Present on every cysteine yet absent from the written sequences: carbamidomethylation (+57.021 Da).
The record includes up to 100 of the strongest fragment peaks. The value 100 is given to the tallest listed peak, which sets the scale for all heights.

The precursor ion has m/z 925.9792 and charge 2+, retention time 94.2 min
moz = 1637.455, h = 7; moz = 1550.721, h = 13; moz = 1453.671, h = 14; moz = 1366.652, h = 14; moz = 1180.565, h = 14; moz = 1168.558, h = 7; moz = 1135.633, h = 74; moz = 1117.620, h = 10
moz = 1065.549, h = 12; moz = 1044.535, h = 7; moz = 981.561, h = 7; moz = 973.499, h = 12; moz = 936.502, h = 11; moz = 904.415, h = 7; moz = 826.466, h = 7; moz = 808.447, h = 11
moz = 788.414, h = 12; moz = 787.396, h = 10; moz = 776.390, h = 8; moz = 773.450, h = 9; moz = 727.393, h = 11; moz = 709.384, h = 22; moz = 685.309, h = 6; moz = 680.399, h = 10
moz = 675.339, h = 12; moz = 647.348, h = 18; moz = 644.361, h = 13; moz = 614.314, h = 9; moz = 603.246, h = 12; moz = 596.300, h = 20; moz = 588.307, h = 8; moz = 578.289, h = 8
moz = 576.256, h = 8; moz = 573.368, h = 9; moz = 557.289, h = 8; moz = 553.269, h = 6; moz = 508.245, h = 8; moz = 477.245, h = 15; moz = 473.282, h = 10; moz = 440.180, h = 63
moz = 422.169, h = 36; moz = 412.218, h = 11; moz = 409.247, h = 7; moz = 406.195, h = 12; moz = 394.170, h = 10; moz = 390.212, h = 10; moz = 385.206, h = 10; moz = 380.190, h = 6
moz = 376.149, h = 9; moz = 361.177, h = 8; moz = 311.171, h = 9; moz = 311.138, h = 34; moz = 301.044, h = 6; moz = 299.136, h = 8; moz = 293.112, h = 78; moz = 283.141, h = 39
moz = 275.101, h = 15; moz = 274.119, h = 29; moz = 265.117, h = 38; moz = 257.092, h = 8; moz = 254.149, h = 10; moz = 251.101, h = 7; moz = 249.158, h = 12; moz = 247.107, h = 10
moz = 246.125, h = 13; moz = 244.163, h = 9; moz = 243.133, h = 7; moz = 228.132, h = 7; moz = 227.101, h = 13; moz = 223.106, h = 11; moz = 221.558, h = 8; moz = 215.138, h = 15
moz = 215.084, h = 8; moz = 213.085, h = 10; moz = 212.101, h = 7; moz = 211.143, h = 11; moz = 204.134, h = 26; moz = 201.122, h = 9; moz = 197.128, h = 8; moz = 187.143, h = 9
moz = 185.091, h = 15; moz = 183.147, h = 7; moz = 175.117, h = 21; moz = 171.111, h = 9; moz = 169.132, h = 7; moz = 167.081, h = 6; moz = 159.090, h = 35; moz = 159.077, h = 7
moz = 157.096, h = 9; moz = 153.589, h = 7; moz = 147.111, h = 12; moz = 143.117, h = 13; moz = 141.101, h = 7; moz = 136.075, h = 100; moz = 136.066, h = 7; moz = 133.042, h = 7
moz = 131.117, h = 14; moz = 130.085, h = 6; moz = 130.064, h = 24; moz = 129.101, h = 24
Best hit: EYFYIPSLSAGTIVYK
Est. probability: 90%
Elemental formula: C90H131N17O25
Calculated mass: 1849.9502 Da
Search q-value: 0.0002
Organism: Nitrospira moscoviensis
Order not shown by the fragments: E1-Y2, P6-A10, G11-I13, V14-Y15
Fragment ions: 129.101 -> y(1)-18; 130.085 -> y(1)-17; 136.075 -> imm. Y; 147.111 -> y(1); 265.117 -> a(2); 275.101 -> b(2)-18; 293.112 -> b(2); 385.206 -> int. PSLS; 409.247 -> y(3); 422.169 -> b(3)-18; 440.180 -> b(3); 603.246 -> b(4); 680.399 -> y(6); 1117.620 -> y(11)-18; 1135.633 -> y(11)

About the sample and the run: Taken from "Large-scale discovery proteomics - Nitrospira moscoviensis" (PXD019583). The specimen is from Nitrospira moscoviensis. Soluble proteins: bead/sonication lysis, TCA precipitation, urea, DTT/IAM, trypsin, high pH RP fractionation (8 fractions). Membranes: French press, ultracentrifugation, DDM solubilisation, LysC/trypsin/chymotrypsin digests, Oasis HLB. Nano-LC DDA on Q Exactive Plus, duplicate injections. Conditions of this sample: run type: fraction series; strain: M-1; genome: NZ_CP011801.1; material: cells; medium: NOB mineral salts medium with nitrite; setting: membrane bioreactor, steady state; extract: soluble protein fraction, high pH reversed-phase fractionated; fraction: high pH fraction 6. The peptides come from proteins digested with trypsin.